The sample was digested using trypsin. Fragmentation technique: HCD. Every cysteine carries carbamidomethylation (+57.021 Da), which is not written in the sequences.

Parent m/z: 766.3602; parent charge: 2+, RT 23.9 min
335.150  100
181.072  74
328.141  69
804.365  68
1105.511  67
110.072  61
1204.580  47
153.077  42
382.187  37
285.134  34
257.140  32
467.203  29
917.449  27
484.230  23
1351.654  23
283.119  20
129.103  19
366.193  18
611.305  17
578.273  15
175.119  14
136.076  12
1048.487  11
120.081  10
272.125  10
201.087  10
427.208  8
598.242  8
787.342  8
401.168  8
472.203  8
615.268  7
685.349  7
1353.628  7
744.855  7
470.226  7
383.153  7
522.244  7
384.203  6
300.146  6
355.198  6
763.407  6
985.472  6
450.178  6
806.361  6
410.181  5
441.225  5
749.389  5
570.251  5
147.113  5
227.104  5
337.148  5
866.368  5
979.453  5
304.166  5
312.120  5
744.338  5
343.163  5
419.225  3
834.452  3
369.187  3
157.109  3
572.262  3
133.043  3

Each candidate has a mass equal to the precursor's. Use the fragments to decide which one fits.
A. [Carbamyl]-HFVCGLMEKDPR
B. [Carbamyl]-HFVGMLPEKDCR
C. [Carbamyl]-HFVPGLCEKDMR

B = [Carbamyl]-HFVGMLPEKDCR. Compare the matched b and y ions: 7 for A, 15 for B and 7 for C.

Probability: 99%
Peak identities: 175.119 -> y(1); 335.150 -> y(2); 450.178 -> y(3); 578.273 -> y(4); 804.365 -> y(6); 917.449 -> y(7); 1048.487 -> y(8); 1105.511 -> y(9); 1204.580 -> y(10); 1351.654 -> y(11); 181.072 -> b(1); 328.141 -> b(2); 427.208 -> b(3); 484.230 -> b(4); 615.268 -> b(5); 157.109 -> y(1)-H2O; 787.342 -> y(6)-NH3; 153.077 -> a(1); 300.146 -> a(2); 227.104 -> internal PE; 304.166 -> internal FVG; 355.198 -> internal PEK; 470.226 -> internal PEKD; 110.072 -> imm. H; 120.081 -> imm. F; 133.043 -> imm. C(cam)